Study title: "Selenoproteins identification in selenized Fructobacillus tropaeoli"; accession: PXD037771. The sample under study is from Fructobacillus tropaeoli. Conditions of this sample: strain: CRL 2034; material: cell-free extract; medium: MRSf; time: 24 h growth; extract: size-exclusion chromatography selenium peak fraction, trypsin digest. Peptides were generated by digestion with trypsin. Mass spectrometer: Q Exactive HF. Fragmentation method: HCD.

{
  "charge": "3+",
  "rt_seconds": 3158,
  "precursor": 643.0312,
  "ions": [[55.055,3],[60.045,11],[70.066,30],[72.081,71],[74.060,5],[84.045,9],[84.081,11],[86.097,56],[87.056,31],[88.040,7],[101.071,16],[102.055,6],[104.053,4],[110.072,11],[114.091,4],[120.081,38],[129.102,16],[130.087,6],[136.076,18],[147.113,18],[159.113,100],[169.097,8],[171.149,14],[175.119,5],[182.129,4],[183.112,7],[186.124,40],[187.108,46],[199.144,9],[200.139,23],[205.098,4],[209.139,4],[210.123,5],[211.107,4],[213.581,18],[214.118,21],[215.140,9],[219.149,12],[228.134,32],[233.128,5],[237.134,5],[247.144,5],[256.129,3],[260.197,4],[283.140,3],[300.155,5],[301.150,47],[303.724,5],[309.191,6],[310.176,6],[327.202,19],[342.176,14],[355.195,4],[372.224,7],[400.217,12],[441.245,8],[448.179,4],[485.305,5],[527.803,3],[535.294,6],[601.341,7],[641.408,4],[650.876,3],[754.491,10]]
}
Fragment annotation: 159.113 -> a2, 72.081 -> imm. V, 86.097 -> imm. L/I, 301.150 -> b3, 187.108 -> b2, 186.124 -> int(VN-CO), 120.081 -> imm. F, 228.134 -> int(VQ), 87.056 -> imm. N, 70.066 -> imm. P, 200.139 -> int(VQ-CO), 214.118 -> int(VN), 327.202 -> int(VQV), 147.113 -> y1, 101.071 -> imm. Q, 129.102 -> y1-H2O, 342.176 -> int(NVQ), 171.149 -> int(VV-CO), 219.149 -> int(VF-CO), 400.217 -> b4, 84.081 -> imm. K-NH3, 60.045 -> a1, 754.491 -> y6, 199.144 -> int(VV), 84.045 -> imm. Q-NH3, 169.097 -> b2-H2O, 441.245 -> int(VNVQ), 88.040 -> imm. D, 601.341 -> y11²⁺, 372.224 -> a4, 130.087 -> y1-NH3, 247.144 -> int(VF), 485.305 -> y4, 300.155 -> int(ADI), 74.060 -> y1²⁺, 641.408 -> y5, 260.197 -> y2, 205.098 -> int(FG), 283.140 -> b3-H2O, 527.803 -> y10²⁺, 650.876 -> y12²⁺
Peptide: SVNVQVVFGGADIRPQIK, very high, 99%
Elemental formula: C86H143N25O25 | Calculated mass: 1926.0687 Da | Matched intensity: 85% | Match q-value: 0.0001 | Residues the ladder does not order: S1-V2, Q5-V6, G9-D12, P15-Q16